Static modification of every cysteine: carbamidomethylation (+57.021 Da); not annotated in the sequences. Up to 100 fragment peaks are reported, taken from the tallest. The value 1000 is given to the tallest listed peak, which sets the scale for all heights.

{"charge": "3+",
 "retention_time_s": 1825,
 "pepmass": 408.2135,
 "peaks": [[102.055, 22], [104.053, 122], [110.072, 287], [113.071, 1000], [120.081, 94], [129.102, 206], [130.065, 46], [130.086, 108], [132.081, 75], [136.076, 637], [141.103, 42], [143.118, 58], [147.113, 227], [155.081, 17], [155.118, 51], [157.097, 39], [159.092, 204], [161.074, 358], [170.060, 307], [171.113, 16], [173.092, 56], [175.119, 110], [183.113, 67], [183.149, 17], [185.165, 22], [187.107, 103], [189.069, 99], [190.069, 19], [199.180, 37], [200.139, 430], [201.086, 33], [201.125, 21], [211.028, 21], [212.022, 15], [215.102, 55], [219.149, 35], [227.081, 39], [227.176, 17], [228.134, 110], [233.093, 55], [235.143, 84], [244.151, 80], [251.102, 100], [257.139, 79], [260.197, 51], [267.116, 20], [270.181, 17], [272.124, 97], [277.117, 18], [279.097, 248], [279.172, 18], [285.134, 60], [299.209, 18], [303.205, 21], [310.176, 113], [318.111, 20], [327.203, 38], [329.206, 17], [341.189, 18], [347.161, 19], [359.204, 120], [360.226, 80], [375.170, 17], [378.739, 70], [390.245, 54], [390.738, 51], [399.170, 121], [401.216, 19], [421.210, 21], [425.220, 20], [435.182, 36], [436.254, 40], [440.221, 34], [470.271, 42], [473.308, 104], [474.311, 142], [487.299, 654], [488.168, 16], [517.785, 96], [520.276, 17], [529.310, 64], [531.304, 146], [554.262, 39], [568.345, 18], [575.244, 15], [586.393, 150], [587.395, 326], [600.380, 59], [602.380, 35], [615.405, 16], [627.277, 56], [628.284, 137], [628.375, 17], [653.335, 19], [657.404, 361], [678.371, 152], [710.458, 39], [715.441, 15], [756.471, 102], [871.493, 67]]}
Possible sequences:
1) GMYDVGLPSRK [almost certain]
Modifications: none
Protein: UDP-N-acetylhexosamine pyrophosphorylase (UAP1, Q16222)
Residues: 123-133
Protein's organism: Homo sapiens
Peak assignments: {"y4": 487.299, "imm Y": 136.076, "y6": 657.404, "a2": 161.074, "y1": 147.113, "y1-18": 129.102, "imm M": 104.053, "y1-17": 130.086, "y7": 756.471, "b2": 189.069, "internal DVG": 272.124, "y9(2+)": 517.785, "y4(2+)": 244.151, "y7(2+)": 378.739, "y8": 871.493, "y5": 600.380, "y3": 390.245, "y4-17": 470.271, "y8(2+)": 436.254, "y6(2+)": 329.206, "internal VGL": 270.181}
Likely also present: NIILGGVK [z=2] - b2 228.134, y4 360.226, y5 473.308, b6 568.345, y6 586.393

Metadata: Origin (species): Homo sapiens. Sample conditions: strain: U2OS; material: cells. The digest was prepared with trypsin. The measurements were made on Q Exactive.